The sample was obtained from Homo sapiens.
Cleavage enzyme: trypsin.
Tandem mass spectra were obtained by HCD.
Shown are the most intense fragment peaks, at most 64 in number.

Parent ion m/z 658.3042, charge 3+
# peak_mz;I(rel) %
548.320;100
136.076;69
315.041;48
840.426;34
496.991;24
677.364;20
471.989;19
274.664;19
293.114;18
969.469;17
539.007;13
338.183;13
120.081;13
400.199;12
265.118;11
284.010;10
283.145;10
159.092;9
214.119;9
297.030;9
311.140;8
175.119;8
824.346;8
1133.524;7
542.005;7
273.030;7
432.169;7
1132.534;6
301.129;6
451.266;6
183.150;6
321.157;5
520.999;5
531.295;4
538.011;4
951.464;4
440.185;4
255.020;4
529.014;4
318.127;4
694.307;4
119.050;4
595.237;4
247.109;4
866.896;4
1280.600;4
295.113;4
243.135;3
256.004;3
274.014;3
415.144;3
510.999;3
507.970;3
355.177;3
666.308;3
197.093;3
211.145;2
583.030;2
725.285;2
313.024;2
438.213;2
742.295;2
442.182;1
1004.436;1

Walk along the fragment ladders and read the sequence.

For precursor m/z 658.3042 and charge 3+: neutral mass 1971.891 Da.

For the y series, read from the C-terminus and start from water plus a proton (19.018):
y1 175.119: +156.101 = R
y2 338.183: +163.064 = Y
y3 451.266: +113.083 = L/I
y4 548.320: +97.054 = P
y5 677.364: +129.044 = E
y6 840.426: +163.062 = Y
y7 969.469: +129.043 = E
y8 1132.534: +163.065 = Y
What remains between the final y ion and the whole peptide (MH+)? 840.36 = an unread stretch

b ladder from the N-terminus, baseline proton = 1.007:
b2 214.119: +213.112 = a gap (could be G + R, or N + V, in either order)
b3 400.199: +186.080 = W
b5 694.307: +294.108 = a gap (could be F + M(+15.99), or M + Y, in either order)
b7 1004.436: +310.129 = a gap (could be F + Y, in either order)

Between the cleavages of b 694.307 and y 1132.534, by the precursor mass: 147.06 = F

Combined: [213.112 Da]W[294.108 Da]FYEYEPLYR. These steps give only the mass of each gap. Mass does not tell L from I, so L stands for either.

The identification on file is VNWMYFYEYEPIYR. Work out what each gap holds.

213.112 = VN (calculated 213.111)
294.108 = MY (calculated 294.104)
Calculated mass 1971.887 Da; observed 1971.891 Da.

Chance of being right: 99%
Annotated peaks: imm F at 120.081; imm Y at 136.076; imm W at 159.092; y1 at 175.119; int. PI-CO at 183.150; b2-NH3 at 197.093; int. PI at 211.145; b2 at 214.119; int. YE-CO at 265.118; y4++ at 274.664; int. YF-CO at 283.145; int. YE at 293.114; int. MY at 295.113; int. NW at 301.129; int. YF at 311.140; int. WM at 318.127; y2-NH3 at 321.157; y2 at 338.183; b3 at 400.199; int. NWM at 432.169; int. FYE at 440.185; int. MYF at 442.182; y3 at 451.266; y4-NH3 at 531.295; y4 at 548.320; int. NWMY at 595.237; a5 at 666.308; y5 at 677.364; b5 at 694.307; b6-NH3 at 824.346; y6 at 840.426; y7-H2O at 951.464; y7 at 969.469; b7 at 1004.436; y8 at 1132.534